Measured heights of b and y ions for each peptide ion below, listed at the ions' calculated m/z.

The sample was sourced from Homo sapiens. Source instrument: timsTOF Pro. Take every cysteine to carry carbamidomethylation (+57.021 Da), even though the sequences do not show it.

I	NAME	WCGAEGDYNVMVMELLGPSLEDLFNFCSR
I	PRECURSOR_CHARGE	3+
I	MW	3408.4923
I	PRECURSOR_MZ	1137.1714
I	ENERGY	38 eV
mass Relative Ion
422.1816 999 y3
569.2501 666 y4
683.2930 491 y5
742.8456 543 y12 2+
771.3563 648 y13 2+
830.3614 368 y6
943.4454 841 y7
1053.3730 841 b9
1283.4819 587 b11
1300.5990 561 y10
1382.5504 403 b12

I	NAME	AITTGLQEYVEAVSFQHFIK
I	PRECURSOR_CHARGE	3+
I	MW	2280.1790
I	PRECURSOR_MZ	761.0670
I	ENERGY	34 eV
mass Relative Ion
260.1969 201 y2
286.1761 441 b3
387.2238 209 b4
407.2653 454 y3
444.2453 39 b5
453.7452 484 y7 2+
503.2794 523 y8 2+
538.7980 406 y9 2+
544.3242 916 y4
557.3293 218 b6
603.3193 441 y10 2+
652.8535 327 y11 2+
672.3828 214 y5
685.3879 362 b7
734.3852 358 y12 2+
798.9065 240 y13 2+
814.4305 201 b8
819.4512 336 y6
862.9358 824 y14 2+
906.4832 371 y7
919.4778 441 y15 2+
947.9885 925 y16 2+
977.4938 380 b9
998.5124 227 y17 2+
1005.5516 336 y8
1049.0363 741 y18 2+
1076.5623 419 b10
1076.5887 999 y9
1205.6049 340 b11
1205.6313 209 y10
1304.6997 249 y11
1596.8057 297 y13

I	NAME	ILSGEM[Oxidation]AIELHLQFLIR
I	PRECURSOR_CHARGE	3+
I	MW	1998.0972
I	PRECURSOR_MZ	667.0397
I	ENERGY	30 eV
mass Relative Ion
401.2871 519 y3
520.3242 823 y8 2+
641.3875 831 y10 2+
662.3525 755 b12 2+
676.4141 625 y5
676.9061 831 y11 2+
843.4558 999 y14 2+
856.4580 450 b15 2+
886.9718 968 y15 2+
926.5571 435 y7
1039.6411 640 y8

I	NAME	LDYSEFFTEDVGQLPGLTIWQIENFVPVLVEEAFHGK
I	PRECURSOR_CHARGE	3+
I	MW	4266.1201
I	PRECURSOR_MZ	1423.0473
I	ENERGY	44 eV
mass Relative Ion
341.1932 991 y3
479.2137 322 b4
755.3246 999 b6
817.3839 471 y7
902.3931 281 b7
914.4856 719 y16 2+
1003.4407 446 b8
1132.4833 438 b9
1225.6576 314 y11
1312.1996 875 y23 2+
1346.5787 190 b11
1632.8506 182 y29 2+

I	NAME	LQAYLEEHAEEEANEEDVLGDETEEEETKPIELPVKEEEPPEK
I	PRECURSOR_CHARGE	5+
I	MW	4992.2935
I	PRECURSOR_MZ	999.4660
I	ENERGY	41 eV
mass Relative Ion
313.1870 46 b3
470.2609 314 y4
591.3061 347 y10 2+
647.8481 999 y11 2+
814.3654 638 b14 2+
857.3887 157 y7
1000.9214 476 b17 2+
1106.9977 407 b19 2+
1135.5084 342 b20 2+

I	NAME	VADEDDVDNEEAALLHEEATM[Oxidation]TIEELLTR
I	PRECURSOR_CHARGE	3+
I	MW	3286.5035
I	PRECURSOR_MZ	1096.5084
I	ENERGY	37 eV
mass Relative Ion
286.1397 999 b3
530.2093 797 b5
645.2362 739 b6
744.3046 749 b7
760.4199 643 y6
859.3316 749 b8
973.3745 759 b9
1029.0328 259 y18 2+
1450.1373 384 b26 2+